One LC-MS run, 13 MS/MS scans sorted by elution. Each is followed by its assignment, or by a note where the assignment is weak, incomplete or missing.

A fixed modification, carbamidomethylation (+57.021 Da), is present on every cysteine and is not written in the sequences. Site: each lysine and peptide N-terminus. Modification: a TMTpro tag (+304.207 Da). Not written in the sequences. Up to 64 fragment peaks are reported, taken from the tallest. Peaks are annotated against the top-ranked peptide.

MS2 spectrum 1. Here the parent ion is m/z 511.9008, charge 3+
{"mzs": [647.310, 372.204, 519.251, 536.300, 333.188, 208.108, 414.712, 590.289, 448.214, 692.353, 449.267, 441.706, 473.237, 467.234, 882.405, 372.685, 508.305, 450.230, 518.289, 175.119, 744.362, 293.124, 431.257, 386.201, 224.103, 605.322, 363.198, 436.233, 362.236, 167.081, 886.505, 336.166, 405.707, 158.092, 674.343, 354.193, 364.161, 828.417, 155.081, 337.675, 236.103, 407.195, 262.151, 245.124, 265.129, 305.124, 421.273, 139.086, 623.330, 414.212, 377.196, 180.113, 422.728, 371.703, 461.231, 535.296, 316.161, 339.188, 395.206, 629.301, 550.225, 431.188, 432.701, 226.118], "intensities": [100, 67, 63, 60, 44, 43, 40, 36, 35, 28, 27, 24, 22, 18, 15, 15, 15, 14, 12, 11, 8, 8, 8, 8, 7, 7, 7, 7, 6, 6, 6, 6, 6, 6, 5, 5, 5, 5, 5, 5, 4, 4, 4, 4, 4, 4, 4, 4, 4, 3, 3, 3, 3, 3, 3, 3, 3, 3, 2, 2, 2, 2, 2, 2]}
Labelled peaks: {"PG internal": 155.081, "y1-NH3": 158.092, "y1": 175.119, "PGA internal": 226.118, "y2-NH3": 245.124, "y2": 262.151, "y3-NH3": 316.161, "y3": 333.188, "b1": 362.236, "y8²⁺": 372.685, "y9-H3PO4²⁺": 407.195, "a2": 421.273, "y4-NH3": 431.188, "b2-H2O": 431.257, "y4": 448.214, "b2": 449.267, "a3": 508.305, "b3-H2O": 518.289, "y5": 519.251, "b3": 536.300, "y6": 590.289, "b4-H2O": 605.322, "b4": 623.330, "y7-H2O": 629.301, "y7": 647.310, "b5-H3PO4": 692.353, "y8": 744.362}
Peptide: GSSSS[+79.9663]PGAADASR
Conf.: near certain, 98%
Share of listed intensity explained: 58%

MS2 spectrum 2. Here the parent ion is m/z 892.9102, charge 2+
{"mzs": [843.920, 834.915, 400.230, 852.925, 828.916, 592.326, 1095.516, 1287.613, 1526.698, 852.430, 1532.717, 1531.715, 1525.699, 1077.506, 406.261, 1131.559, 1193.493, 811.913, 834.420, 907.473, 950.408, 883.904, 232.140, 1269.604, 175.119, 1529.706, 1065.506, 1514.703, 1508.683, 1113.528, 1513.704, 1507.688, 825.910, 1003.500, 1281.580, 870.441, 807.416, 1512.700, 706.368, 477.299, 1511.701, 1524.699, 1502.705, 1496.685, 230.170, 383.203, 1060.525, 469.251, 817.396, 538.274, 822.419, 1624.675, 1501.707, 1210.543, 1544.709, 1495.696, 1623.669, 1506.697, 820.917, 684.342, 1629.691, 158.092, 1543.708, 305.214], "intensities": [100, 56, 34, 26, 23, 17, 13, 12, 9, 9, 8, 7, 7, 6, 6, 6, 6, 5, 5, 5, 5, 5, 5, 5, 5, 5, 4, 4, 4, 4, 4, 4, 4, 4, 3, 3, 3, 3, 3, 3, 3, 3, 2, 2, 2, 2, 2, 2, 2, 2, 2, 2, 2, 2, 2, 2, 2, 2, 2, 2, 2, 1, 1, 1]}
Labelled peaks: {"y1-NH3": 158.092, "y1": 175.119, "y2": 232.140, "cleaved tag": 305.214, "y4-NH3": 383.203, "y4": 400.230, "b1": 406.261, "y5-H3PO4": 469.251, "b2": 477.299, "b3": 592.326, "y8-H3PO4": 684.342, "b5": 706.368, "b6-H2O": 817.396, "precursor-H3PO4²⁺": 843.920, "y10-H3PO4": 852.430, "precursor-H2O²⁺": 883.904, "y10": 950.408, "b8": 1003.500, "b9": 1060.525, "y13-H3PO4": 1095.516, "b10": 1131.559, "y13": 1193.493, "y14-H3PO4": 1210.543, "y15-H3PO4": 1281.580, "b12-H3PO4": 1287.613}
Peptide: TADGGEPAGASS[+79.9663]PAGR
Conf.: very likely, 95%
Share of listed intensity explained: 51%

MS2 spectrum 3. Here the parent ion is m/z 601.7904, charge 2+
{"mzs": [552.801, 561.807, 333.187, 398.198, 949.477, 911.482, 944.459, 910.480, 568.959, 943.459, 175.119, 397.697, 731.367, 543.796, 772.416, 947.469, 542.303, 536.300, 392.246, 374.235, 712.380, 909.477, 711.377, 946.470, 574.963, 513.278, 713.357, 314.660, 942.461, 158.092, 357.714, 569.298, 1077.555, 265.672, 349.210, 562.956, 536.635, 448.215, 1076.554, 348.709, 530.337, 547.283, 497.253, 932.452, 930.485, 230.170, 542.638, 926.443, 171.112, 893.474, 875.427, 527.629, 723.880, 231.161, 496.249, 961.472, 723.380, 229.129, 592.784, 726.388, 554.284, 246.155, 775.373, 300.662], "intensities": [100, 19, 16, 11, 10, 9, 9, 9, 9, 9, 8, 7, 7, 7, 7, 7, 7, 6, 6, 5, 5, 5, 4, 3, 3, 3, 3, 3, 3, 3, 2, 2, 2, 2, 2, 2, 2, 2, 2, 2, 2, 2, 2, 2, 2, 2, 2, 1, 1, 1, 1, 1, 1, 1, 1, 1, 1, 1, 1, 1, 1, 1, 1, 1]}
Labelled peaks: {"y1-NH3": 158.092, "y1": 175.119, "y2-NH3": 229.129, "y2": 246.155, "y3": 333.187, "y4": 448.215, "y5": 547.283, "precursor-H3PO4²⁺": 552.801, "precursor-H2O²⁺": 592.784, "y7-H2O": 713.357, "y7": 731.367, "b5-H3PO4": 772.416, "b7-H3PO4": 930.485}
Peptide: S[+79.9663]PSVDSAR
Conf.: very likely, 90%
Competing matches: SPS[+79.9663]VDSAR (long shot, 10%)
These differ only in where the modification sits.
Share of listed intensity explained: 43%

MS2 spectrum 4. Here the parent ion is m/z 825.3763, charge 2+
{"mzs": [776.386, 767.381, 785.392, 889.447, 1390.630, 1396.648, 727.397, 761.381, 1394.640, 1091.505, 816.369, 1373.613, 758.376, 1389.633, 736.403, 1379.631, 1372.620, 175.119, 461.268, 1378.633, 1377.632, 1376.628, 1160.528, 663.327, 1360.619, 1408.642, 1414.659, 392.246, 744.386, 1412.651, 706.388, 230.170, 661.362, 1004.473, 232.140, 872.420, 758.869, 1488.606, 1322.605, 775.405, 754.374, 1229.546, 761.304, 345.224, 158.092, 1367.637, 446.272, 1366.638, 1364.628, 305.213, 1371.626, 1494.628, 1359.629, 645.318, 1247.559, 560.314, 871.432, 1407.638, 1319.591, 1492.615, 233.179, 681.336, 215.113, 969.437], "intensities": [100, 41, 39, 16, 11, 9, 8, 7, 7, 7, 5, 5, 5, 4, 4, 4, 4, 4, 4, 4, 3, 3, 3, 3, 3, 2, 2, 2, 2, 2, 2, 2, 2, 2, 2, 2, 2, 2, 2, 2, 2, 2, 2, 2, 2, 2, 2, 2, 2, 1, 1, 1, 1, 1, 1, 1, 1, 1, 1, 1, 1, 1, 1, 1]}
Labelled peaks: {"y1-NH3": 158.092, "y1": 175.119, "y2-NH3": 215.113, "y2": 232.140, "cleaved tag": 305.213, "y3": 345.224, "b1": 392.246, "y4": 446.272, "b2-H3PO4": 461.268, "y5": 560.314, "y6": 661.362, "b4-H3PO4": 663.327, "y7-NH3": 758.376, "b4": 761.304, "y7": 775.405, "precursor-H3PO4²⁺": 776.386, "precursor-H2O²⁺": 816.369, "y8-H2O": 871.432, "y8-NH3": 872.420, "y8": 889.447, "y9": 1004.473, "y10": 1091.505, "y11-H3PO4": 1160.528}
Peptide: SS[+79.9663]SDNNTNTLGR
Conf.: very likely, 95%
Share of listed intensity explained: 46%

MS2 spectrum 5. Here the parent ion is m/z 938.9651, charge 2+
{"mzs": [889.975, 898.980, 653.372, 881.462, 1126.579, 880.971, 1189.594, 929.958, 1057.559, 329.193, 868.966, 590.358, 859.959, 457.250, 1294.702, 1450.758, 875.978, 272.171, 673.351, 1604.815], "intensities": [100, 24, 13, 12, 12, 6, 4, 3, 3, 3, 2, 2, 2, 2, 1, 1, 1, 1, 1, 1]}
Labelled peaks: {"y2": 272.171, "y3": 329.193, "y4": 457.250, "b2": 590.358, "y6": 653.372, "y13-H3PO4²⁺": 673.351, "precursor-H3PO4²⁺": 889.975, "precursor-H2O²⁺": 929.958, "b7": 1057.559, "b8-H3PO4": 1126.579, "y12-H3PO4": 1189.594, "b11-H3PO4": 1450.758}
Peptide: ERPSGPES[+79.9663]PVQGPR
Conf.: near certain, 99%
Share of listed intensity explained: 74%

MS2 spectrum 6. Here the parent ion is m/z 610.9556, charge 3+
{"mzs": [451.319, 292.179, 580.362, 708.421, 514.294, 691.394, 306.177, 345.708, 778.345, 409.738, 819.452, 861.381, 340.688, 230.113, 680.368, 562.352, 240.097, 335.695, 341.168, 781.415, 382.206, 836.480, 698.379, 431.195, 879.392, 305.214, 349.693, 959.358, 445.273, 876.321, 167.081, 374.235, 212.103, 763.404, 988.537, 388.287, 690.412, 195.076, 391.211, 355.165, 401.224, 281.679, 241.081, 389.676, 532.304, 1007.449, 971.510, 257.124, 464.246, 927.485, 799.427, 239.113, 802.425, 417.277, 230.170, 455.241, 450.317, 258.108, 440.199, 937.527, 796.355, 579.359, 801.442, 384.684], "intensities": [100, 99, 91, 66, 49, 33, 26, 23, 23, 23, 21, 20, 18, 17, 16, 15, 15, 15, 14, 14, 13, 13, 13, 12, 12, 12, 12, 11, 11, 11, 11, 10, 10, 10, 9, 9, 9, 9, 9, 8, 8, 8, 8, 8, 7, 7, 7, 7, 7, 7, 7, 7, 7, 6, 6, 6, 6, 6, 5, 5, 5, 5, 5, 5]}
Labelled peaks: {"TQ-H2O internal": 212.103, "TQ internal": 230.113, "QE-H2O internal": 240.097, "QQ internal": 257.124, "QE internal": 258.108, "y2-H2O²⁺": 281.679, "cleaved tag": 305.214, "y3-H2O²⁺": 345.708, "y4-H2O²⁺": 409.738, "b2-H3PO4": 445.273, "y1": 451.319, "y2-H2O": 562.352, "y2": 580.362, "y3-H2O": 690.412, "y3-NH3": 691.394, "y3": 708.421, "b5-H3PO4": 796.355, "y4-NH3": 819.452, "y4": 836.480, "b5-H2O": 876.321, "y5": 937.527}
Peptide: S[+79.9663]AS[+79.9663]PSTQQEK
Conf.: likely, 80%
Competing matches: SAS[+79.9663]PS[+79.9663]TQQEK (long shot, 15%); S[+79.9663]ASPS[+79.9663]TQQEK (long shot, 5%)
These differ only in where the modification sits.

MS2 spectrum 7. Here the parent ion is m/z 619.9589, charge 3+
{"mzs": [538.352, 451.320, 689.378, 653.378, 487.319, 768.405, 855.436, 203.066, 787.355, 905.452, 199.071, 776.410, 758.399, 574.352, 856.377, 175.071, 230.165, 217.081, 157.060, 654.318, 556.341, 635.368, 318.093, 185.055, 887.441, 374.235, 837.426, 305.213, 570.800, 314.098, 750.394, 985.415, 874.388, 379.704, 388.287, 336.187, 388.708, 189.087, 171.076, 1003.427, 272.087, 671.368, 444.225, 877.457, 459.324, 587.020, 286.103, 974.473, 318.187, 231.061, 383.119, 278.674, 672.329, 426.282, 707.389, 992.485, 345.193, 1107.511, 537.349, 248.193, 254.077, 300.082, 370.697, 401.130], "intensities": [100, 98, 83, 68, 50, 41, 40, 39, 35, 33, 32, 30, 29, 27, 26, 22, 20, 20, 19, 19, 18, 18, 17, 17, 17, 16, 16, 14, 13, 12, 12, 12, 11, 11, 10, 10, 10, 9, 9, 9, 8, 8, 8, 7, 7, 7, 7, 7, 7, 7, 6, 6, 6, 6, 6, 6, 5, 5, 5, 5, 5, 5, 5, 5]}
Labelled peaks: {"SD-CO internal": 175.071, "SD-H2O internal": 185.055, "SE-CO internal": 189.087, "SE-H2O internal": 199.071, "SD internal": 203.066, "SE internal": 217.081, "DD internal": 231.061, "SDD-H2O internal": 300.082, "cleaved tag": 305.213, "SDD internal": 318.093, "y3-H2O²⁺": 318.187, "y1": 451.320, "b2-H3PO4": 487.319, "y2": 538.352, "b3-H3PO4": 574.352, "y3-H2O": 635.368, "y3": 653.378, "b3-H2O": 654.318, "b3": 672.329, "b4-H3PO4": 689.378, "y4-H2O": 750.394, "y4": 768.405, "b5-H3PO4": 776.410, "b4": 787.355, "y5-H2O": 837.426, "y5": 855.436, "b5-H2O": 856.377, "b5": 874.388, "b6-H3PO4": 905.452, "b6-H2O": 985.415, "b7-H3PO4": 992.485, "b6": 1003.427, "b8-H3PO4": 1107.511}
Peptide: S[+79.9663]LSDSESDDSK
Conf.: near certain, 99%
Share of listed intensity explained: 75%

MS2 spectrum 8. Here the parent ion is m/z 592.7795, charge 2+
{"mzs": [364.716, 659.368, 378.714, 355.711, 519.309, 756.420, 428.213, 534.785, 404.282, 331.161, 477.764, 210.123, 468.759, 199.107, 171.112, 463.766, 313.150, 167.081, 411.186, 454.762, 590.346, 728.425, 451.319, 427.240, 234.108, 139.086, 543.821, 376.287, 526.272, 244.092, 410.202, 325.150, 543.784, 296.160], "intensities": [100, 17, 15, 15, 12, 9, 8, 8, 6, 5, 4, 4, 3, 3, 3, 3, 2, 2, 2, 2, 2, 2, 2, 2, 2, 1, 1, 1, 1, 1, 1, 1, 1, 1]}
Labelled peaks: {"y2": 234.108, "PPT internal": 296.160, "y3-H2O": 313.150, "y3": 331.161, "a1": 376.287, "b1": 404.282, "y4-H2O": 410.202, "y4-NH3": 411.186, "y4": 428.213, "b2": 519.309, "b3": 590.346, "b4-H3PO4": 659.368, "b5-H3PO4": 756.420}
Peptide: VDAS[+79.9663]PPTN
Conf.: near certain, 99%
Share of listed intensity explained: 28%

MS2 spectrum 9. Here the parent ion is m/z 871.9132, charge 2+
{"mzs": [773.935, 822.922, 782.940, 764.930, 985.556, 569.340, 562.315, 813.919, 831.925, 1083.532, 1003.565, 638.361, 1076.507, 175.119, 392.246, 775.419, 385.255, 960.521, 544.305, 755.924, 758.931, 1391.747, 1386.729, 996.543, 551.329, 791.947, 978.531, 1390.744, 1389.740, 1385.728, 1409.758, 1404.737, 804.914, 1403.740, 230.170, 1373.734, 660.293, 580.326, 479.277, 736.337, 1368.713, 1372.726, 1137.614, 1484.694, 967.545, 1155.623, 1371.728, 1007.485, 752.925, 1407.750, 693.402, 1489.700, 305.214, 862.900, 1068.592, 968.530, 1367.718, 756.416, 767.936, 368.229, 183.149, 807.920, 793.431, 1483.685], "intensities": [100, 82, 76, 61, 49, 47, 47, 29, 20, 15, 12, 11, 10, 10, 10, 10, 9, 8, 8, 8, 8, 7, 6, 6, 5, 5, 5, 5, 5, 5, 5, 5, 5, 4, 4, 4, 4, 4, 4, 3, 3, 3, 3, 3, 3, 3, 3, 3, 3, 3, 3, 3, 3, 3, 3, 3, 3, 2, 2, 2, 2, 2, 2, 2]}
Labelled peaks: {"y1": 175.119, "cleaved tag": 305.214, "y3-NH3": 368.229, "y3": 385.255, "b1": 392.246, "b2": 479.277, "y5-H2O": 551.329, "b3-H3PO4": 562.315, "y5": 569.340, "y6-H3PO4": 638.361, "b3": 660.293, "y6": 736.337, "y7-H3PO4": 775.419, "precursor-H3PO4²⁺": 822.922, "precursor-H2O²⁺": 862.900, "y9-H3PO4": 985.556, "b6": 1007.485, "b7-H3PO4": 1076.507, "y9": 1083.532}
Peptide: SST[+79.9663]PLHS[+79.9663]PSPIR
Conf.: very likely, 95%
Share of listed intensity explained: 42%

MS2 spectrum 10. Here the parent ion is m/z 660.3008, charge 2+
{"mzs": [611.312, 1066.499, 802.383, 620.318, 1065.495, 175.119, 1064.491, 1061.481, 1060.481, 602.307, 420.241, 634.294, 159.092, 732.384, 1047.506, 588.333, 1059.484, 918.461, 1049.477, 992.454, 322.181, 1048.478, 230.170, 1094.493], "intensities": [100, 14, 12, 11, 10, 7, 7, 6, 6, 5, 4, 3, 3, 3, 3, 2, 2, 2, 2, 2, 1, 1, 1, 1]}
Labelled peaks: {"imm(W)": 159.092, "y1": 175.119, "b1": 420.241, "b3-H3PO4": 588.333, "precursor-H3PO4²⁺": 611.312, "y5": 634.294, "b5-H3PO4": 732.384, "y7-H3PO4": 802.383, "b6-H3PO4": 918.461, "b7-H3PO4": 1047.506}
Peptide: DVS[+79.9663]GSWER
Conf.: very likely, 95%
Share of listed intensity explained: 67%

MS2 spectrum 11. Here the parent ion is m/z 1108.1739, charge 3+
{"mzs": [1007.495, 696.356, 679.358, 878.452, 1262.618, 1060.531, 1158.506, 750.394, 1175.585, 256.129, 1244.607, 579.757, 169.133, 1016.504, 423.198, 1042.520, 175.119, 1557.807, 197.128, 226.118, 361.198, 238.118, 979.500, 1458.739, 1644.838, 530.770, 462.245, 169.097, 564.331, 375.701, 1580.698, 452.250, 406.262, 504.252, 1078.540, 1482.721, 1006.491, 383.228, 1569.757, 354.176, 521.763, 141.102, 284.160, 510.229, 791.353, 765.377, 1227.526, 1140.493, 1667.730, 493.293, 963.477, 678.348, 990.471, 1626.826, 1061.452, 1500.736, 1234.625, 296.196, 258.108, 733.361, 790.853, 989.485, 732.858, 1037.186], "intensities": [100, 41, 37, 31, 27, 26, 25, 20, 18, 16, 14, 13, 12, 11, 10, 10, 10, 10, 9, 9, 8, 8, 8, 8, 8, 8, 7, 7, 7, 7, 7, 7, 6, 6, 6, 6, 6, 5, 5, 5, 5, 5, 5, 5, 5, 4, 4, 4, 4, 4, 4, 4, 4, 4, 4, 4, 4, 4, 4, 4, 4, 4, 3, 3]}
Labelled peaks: {"PA-CO internal": 141.102, "PA internal": 169.097, "PV-CO internal": 169.133, "y1": 175.119, "PV internal": 197.128, "PQ internal": 226.118, "PAS-H2O internal": 238.118, "PAS internal": 256.129, "QE internal": 258.108, "SPV internal": 284.160, "PVV internal": 296.196, "PQQ internal": 354.176, "y2": 361.198, "SPVV internal": 383.228, "b1": 406.262, "PASPV internal": 452.250, "y3": 462.245, "b2": 493.293, "y9-H3PO4²⁺": 530.770, "b3": 564.331, "y9²⁺": 579.757, "y5-H2O": 678.348, "b4": 679.358, "y5": 696.356, "b5": 750.394, "y6-H3PO4": 765.377, "y13-H3PO4²⁺": 790.853, "y13-H3PO4²⁺+i": 791.353, "b6": 878.452, "y8-H3PO4": 963.477, "a7": 979.500, "b7-H2O": 989.485, "b7-NH3": 990.471, "b7": 1007.495, "y9-H3PO4": 1060.531, "y8": 1061.452, "y9-H2O": 1140.493, "y9": 1158.506, "b9": 1175.585, "y10-H3PO4": 1227.526, "a10": 1234.625, "b10-H2O": 1244.607, "b10": 1262.618, "b12": 1458.739, "b13": 1557.807, "y13-H3PO4": 1580.698, "b14-H2O": 1626.826, "b14": 1644.838, "y14-H3PO4": 1667.730}
Peptide: TSADAQEPASPVVSPQQS[+79.9663]PPTS[+79.9663]PHTWR
Conf.: near certain, 98%
Share of listed intensity explained: 87%

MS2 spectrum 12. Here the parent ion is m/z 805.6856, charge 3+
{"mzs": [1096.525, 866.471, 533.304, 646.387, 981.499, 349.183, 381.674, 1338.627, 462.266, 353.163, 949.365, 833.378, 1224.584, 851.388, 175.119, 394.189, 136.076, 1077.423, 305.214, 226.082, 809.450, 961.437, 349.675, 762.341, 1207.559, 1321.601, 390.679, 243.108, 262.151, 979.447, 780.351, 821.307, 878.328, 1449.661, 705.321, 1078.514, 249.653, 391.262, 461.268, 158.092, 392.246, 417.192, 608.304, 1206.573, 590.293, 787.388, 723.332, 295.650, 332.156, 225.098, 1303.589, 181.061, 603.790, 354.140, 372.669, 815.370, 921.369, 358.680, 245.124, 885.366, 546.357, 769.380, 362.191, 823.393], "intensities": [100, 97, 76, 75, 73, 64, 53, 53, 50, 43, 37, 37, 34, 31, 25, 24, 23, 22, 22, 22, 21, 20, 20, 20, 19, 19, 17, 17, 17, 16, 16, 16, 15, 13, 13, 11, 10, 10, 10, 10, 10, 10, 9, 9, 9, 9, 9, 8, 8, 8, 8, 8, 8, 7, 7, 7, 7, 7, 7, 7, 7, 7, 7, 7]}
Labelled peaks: {"imm(Y)": 136.076, "y1-NH3": 158.092, "y1": 175.119, "QN internal": 243.108, "y2-NH3": 245.124, "y2": 262.151, "cleaved tag": 305.214, "y3-NH3": 332.156, "y3": 349.183, "b1": 392.246, "b2-H3PO4": 461.268, "y4": 462.266, "y5": 533.304, "y11-H2O²⁺": 603.790, "b3-H3PO4": 608.304, "y6": 646.387, "b4-H3PO4": 723.332, "b5-H3PO4": 780.351, "y7": 809.450, "b4": 821.307, "b6-H3PO4": 851.388, "y8": 866.471, "b5": 878.328, "b6-CH4SO": 885.366, "a6": 921.369, "b6": 949.365, "b7-H3PO4": 979.447, "y9": 981.499, "b7": 1077.423, "y10-H2O": 1078.514, "y10": 1096.525, "y11-H2O": 1206.573, "y11-NH3": 1207.559, "y11": 1224.584, "y12-NH3": 1321.601, "y12": 1338.627, "y13-NH3": 1449.661}
Peptide: SS[+79.9663]M[+15.9949]DGAQNQDDGYLALSSR
Conf.: very likely, 95%
Share of listed intensity explained: 72%

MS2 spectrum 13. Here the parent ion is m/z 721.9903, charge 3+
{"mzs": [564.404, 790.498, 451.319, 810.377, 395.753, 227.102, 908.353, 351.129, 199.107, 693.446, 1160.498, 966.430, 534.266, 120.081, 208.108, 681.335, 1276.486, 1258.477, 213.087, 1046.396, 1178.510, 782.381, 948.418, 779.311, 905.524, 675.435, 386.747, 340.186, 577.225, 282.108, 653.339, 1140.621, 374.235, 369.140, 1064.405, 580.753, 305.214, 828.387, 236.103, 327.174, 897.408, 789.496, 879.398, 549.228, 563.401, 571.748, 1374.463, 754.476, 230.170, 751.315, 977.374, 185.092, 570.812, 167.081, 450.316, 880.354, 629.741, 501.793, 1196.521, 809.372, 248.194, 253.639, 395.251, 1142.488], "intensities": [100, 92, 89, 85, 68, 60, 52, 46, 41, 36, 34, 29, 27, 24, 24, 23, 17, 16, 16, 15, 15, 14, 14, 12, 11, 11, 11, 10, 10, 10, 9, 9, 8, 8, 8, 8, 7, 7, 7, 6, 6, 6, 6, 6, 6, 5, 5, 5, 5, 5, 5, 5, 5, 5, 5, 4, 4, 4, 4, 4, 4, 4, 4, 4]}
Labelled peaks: {"imm(F)": 120.081, "PD-CO internal": 185.092, "PE-CO internal": 199.107, "PD internal": 213.087, "PE internal": 227.102, "cleaved tag": 305.214, "PEL internal": 340.186, "y4-H2O²⁺": 386.747, "y4²⁺": 395.753, "y1": 451.319, "y6²⁺": 501.793, "b2-H3PO4": 534.266, "y2": 564.404, "y3-H2O": 675.435, "b3-H3PO4": 681.335, "y3": 693.446, "a3": 751.315, "b3": 779.311, "y4": 790.498, "b4-H3PO4": 810.377, "a4": 880.354, "b5-H3PO4": 897.408, "y5": 905.524, "b4": 908.353, "b5-H2O": 977.374, "b6-H3PO4": 1064.405, "b8-H3PO4": 1276.486, "b8": 1374.463}
Peptide: S[+79.9663]CFESS[+79.9663]PDPELK
Conf.: very likely, 95%
Share of listed intensity explained: 69%

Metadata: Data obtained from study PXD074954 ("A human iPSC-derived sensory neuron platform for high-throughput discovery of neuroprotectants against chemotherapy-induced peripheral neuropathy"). Species sampled: Homo sapiens. Conditions of this sample: run type: fraction series; extract: Fe-NTA phosphopeptide enrichment; fraction: 7. enzyme=trypsin. Run on Orbitrap Ascend, fragmented with HCD.